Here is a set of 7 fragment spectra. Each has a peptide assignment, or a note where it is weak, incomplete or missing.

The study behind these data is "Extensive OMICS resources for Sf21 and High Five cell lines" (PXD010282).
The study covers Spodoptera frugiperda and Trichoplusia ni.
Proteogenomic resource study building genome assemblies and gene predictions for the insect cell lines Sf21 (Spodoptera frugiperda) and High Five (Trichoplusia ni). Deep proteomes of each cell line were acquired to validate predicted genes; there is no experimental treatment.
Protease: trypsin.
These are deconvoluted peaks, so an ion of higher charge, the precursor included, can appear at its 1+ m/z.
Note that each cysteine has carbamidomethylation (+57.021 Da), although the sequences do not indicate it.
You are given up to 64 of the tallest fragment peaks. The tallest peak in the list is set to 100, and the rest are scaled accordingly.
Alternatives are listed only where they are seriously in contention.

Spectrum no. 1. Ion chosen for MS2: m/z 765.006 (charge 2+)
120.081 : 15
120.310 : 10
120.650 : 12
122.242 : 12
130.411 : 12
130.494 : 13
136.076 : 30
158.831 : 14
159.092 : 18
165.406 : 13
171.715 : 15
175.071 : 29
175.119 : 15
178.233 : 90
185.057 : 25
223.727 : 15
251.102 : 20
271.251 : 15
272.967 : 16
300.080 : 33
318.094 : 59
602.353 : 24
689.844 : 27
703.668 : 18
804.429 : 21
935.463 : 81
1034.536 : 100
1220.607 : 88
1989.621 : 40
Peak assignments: none
Ranking: no confident match
Neutral mass: 1527.997 Da

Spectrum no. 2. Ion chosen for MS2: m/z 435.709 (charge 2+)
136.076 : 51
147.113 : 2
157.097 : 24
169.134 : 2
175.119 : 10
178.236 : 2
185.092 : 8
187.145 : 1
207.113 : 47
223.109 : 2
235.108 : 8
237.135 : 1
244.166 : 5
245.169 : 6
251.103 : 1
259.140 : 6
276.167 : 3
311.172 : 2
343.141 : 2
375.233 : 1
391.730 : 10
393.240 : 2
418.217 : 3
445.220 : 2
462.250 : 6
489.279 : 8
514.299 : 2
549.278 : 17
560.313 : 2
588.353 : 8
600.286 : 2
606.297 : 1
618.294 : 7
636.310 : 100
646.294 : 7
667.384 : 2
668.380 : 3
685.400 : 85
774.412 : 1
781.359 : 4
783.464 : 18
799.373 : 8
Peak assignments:
- y1, 175.119
- y2, 276.167
- y3, 462.250
- y4, 549.278
- y5, 636.310
- y6, 799.373
- b2, 235.108
- y2-NH3, 259.140
- y3-NH3, 445.220
- y5-H2O, 618.294
- y6-H2O, 781.359
- a2, 207.113
- int. YS-CO, 223.109
- int. YS, 251.103
- imm(Y), 136.076
Ranking:
1. AYSSWTR [almost certain]
Share of listed intensity explained: 56% | Cleavages seen: 6 of 6 | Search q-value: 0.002 | Neutral mass: 869.403 Da

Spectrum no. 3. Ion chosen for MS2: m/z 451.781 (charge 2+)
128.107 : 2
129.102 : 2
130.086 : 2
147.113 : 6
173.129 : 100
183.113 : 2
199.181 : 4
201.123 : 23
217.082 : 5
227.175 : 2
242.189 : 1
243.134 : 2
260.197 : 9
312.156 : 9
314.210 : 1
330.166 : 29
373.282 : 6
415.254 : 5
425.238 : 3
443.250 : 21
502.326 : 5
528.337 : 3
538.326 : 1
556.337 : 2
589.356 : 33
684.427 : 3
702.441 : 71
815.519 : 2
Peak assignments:
- y1, 147.113
- y2, 260.197
- y3, 373.282
- y4, 502.326
- y5, 589.356
- y6, 702.441
- y7, 815.519
- b2, 201.123
- b3, 314.210
- y1-H2O, 129.102
- y1-NH3, 130.086
- y2-H2O, 242.189
- y6-H2O, 684.427
- b2-H2O, 183.113
- a2, 173.129
- int. LL-CO, 199.181
- int. SE, 217.082
- int. LL, 227.175
- int. EL, 243.134
- int. LSE-H2O, 312.156
- int. LSE, 330.166
- int. LLSE, 443.250
Ranking:
1. SLLSELIK [almost certain]
Share of listed intensity explained: 95% | Cleavages seen: 7 of 7 | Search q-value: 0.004 | Neutral mass: 901.547 Da

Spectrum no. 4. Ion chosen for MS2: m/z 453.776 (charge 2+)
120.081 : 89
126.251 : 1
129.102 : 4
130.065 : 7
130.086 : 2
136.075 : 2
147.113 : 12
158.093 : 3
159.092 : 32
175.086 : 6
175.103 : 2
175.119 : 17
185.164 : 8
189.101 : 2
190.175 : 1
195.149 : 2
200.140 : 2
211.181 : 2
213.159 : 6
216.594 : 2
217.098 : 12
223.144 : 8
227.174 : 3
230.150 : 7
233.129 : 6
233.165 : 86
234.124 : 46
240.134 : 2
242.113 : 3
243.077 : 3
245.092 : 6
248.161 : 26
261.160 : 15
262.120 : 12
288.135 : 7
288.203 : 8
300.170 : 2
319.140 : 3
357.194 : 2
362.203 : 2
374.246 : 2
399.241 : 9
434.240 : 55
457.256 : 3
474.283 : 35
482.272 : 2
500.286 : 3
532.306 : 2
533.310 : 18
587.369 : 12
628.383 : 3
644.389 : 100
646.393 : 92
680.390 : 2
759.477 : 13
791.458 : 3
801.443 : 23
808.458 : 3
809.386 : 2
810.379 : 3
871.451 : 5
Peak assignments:
- y1, 147.113
- y2, 248.161
- y3, 434.240
- y4, 533.310
- y5, 646.393
- y6, 759.477
- b2, 261.160
- b3, 374.246
- y1-H2O, 129.102
- y1-NH3, 130.086
- y2-H2O, 230.150
- y5-H2O, 628.383
- a2, 233.165
- int. LV-CO, 185.164
- int. LV, 213.159
- int. IL, 227.174
- int. WT, 288.135
- int. LVW, 399.241
- int. LVWT, 500.286
- imm(F), 120.081
- imm(W), 159.092
Ranking:
1. FILVWTK [highly likely]
Share of listed intensity explained: 58% | Cleavages seen: 6 of 6 | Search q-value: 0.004 | Neutral mass: 905.537 Da

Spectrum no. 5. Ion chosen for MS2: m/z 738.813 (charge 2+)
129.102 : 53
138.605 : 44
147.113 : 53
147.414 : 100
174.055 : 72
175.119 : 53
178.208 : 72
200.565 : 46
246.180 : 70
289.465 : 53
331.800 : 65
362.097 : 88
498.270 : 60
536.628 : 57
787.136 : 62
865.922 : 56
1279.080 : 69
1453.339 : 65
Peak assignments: none
Ranking: no peptide assigned
Neutral mass: 1475.611 Da

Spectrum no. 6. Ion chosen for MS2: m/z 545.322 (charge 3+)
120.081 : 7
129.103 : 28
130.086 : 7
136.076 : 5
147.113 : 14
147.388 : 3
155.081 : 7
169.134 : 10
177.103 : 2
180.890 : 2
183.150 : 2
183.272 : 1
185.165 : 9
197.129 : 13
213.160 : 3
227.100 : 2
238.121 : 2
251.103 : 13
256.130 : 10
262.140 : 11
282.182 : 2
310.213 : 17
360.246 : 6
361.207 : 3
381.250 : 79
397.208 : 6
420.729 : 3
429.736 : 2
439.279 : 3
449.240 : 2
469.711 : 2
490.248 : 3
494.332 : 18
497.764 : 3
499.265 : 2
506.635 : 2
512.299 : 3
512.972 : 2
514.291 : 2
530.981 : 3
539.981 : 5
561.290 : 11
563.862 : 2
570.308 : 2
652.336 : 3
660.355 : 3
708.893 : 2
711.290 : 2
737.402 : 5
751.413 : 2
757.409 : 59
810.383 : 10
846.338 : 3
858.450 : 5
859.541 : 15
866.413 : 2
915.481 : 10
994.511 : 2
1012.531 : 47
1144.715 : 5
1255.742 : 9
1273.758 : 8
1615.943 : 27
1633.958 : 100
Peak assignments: none
Ranking: no confident match
Neutral mass: 1632.944 Da

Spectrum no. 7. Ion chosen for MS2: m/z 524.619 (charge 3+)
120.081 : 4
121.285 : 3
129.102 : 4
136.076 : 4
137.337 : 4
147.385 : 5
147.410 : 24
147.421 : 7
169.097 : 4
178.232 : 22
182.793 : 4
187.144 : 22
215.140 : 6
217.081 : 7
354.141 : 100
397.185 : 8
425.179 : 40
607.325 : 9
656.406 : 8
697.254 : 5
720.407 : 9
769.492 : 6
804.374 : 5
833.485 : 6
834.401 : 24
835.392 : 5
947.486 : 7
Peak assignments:
- y7, 834.401
- y8, 947.486
- b2, 215.140
- y1-H2O, 129.102
- a2, 187.144
- imm(Y), 136.076
Ranking:
1. TIAPNKLPYDTNPK [about even]
Neutral mass: 1570.835 Da